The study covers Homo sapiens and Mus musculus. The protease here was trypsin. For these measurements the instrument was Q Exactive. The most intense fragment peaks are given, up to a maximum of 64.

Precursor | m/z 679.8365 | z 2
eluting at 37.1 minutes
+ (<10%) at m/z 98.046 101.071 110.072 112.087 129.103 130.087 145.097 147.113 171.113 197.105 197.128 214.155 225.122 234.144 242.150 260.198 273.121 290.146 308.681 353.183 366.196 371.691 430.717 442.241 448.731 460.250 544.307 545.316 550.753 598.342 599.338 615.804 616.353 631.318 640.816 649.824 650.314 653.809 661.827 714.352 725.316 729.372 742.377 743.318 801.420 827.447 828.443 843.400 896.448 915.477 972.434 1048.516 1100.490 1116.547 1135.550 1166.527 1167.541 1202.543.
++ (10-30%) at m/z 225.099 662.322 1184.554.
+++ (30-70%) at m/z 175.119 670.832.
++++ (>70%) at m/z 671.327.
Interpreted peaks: 101.071 (a1+), 112.087 (imm(R-NH3)), 171.113 (int GI), 175.119 (y1+), 214.155 (a2+), 225.122 (b2-NH3+), 242.150 (b2+), 273.121 (y2-NH3+), 290.146 (y2+), 308.681 (y5++), 353.183 (b3-NH3+), 366.196 (y6++), 430.717 (y7++), 442.241 (y4-H2O+), 460.250 (y4+), 550.753 (y9-NH3++), 598.342 (y5-H2O+), 599.338 (y5-NH3+), 615.804 (y10++), 616.353 (y5+), 670.832 (parent-H2O++), 671.327 (parent-NH3++), 714.352 (y6-NH3+), 725.316 (b6-H2O+), 743.318 (b6+), 843.400 (y7-NH3+), 972.434 (y8-NH3+), 1100.490 (y9-NH3+), 1166.527 (b10-H2O+), 1167.541 (b10-NH3+), 1184.554 (b10+)
Suggested sequence: QLQEEDRGIDR
Probability correct: 99%
Chemical formula: C54H91N19O22 | Theoretical neutral mass: 1357.6586 Da | Error: -0.1 ppm | Bond coverage: 8 of 10 | Order not fixed by the main ion series: Q3-E4, G8-I9